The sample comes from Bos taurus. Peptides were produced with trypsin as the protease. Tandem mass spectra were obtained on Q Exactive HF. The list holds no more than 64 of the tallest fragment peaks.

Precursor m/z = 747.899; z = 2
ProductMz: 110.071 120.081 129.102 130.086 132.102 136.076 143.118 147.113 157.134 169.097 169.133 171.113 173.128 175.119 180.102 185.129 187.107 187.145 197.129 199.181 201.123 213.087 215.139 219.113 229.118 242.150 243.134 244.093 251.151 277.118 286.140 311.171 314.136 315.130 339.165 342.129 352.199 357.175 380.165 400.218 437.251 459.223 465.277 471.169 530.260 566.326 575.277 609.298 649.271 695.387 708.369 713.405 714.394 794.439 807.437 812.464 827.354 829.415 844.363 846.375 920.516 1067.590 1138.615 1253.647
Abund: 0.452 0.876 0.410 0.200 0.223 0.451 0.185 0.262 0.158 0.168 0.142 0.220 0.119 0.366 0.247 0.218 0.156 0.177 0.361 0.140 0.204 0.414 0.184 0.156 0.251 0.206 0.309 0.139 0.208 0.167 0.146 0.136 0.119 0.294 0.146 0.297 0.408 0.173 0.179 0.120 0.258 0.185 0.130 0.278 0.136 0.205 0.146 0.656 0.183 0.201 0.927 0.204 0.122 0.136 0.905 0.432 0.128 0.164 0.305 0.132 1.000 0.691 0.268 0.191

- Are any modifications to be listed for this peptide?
  No modification to report.

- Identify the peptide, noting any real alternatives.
  AGLDAFLVVGDVYR (high)

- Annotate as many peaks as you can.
  920.516 y8, 708.369 y6, 807.437 y7, 120.081 immonium F, 1067.590 y9, 609.298 y5, 136.076 immonium Y, 175.119 y1, 1138.615 y10, 437.251 y3, 229.118 LD internal, 171.113 GL internal, 242.150 b3, 201.123 LD-CO internal, 1253.647 y11, 143.118 GL-CO internal, 357.175 b4, 219.113 AF internal, 286.140 GLD internal, 339.165 b4-H2O, 575.277 b6

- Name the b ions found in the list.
  b3, b4 and b6.

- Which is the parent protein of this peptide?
  Phenylalanine--tRNA ligase, mitochondrial (FARS2, Q08D87), residues 161 to 174.

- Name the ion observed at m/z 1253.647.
  m/z 1253.647 is labelled y11, which refers to the last 11 residues (DAFLVVGDVYR), charge 1+.

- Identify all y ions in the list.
  y1, y3, y5, y6, y7, y8, y9, y10 and y11.